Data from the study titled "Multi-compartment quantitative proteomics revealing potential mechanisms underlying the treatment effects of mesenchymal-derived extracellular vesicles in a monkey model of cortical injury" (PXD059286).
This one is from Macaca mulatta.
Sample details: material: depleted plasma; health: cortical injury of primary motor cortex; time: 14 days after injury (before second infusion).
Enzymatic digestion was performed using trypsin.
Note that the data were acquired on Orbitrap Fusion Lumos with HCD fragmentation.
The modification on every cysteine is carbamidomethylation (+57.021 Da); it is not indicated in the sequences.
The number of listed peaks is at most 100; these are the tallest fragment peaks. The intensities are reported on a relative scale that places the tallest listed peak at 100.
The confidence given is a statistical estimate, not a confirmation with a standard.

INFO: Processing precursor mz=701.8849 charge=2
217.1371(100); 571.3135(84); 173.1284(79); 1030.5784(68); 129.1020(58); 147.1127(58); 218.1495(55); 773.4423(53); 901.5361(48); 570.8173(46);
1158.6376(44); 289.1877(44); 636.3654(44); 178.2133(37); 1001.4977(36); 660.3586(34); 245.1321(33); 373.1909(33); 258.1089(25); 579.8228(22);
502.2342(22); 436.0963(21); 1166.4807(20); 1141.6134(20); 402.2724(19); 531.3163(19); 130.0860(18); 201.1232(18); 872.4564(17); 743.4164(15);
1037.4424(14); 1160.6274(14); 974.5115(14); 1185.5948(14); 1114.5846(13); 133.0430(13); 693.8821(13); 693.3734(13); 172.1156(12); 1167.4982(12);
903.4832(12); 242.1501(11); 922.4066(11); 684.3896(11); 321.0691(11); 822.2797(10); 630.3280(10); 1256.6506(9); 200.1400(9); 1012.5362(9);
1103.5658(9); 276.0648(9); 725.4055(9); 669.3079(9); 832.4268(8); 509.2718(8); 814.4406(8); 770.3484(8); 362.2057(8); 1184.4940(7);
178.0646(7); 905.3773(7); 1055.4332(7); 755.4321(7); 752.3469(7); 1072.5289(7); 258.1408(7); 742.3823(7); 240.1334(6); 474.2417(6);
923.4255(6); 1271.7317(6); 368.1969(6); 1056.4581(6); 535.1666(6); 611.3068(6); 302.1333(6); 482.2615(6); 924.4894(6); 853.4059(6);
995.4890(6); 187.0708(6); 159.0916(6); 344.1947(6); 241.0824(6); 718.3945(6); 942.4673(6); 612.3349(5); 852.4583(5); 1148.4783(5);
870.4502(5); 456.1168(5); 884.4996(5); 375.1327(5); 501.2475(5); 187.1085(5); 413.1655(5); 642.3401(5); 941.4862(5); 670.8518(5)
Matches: {"MLQEKIEEIAAK": "99%"}
Elemental formula: C61H107N15O20S
Intensity explained: 65%
Bond coverage: 11 of 11
Taxon: Macaca mulatta
Measured neutral mass: 1401.755 Da
Peak annotations: 217.14 [a2]; 571.31 [y10-NH3++]; 1030.58 [y9]; 129.10 [y1-H2O]; 147.11 [y1]; 218.15 [y2]; 773.44 [y7]; 901.54 [y8]; 570.82 [y10-H2O++]; 1158.64 [y10]; 289.19 [y3]; 636.37 [y11++]; 1001.50 [b8]; 660.36 [y6]; 245.13 [b2]; 373.19 [b3]; 258.11 [internal QE]; 579.82 [y10++]; 502.23 [b4]; 1141.61 [y10-NH3]; 402.27 [y4]; 531.32 [y5]; 130.09 [y1-NH3]; 201.12 [y2-NH3]; 872.46 [b7]; 743.42 [b6]; 1114.58 [b9]; 693.37 [precursor-NH3++]; 242.15 [internal LQ]; 630.33 [b5]; 1256.65 [b11]; 200.14 [y2-H2O]; 725.41 [b6-H2O]; 755.43 [y7-H2O]; 474.24 [a4]; 1271.73 [y11]; 501.25 [b8++]; 642.34 [y6-H2O]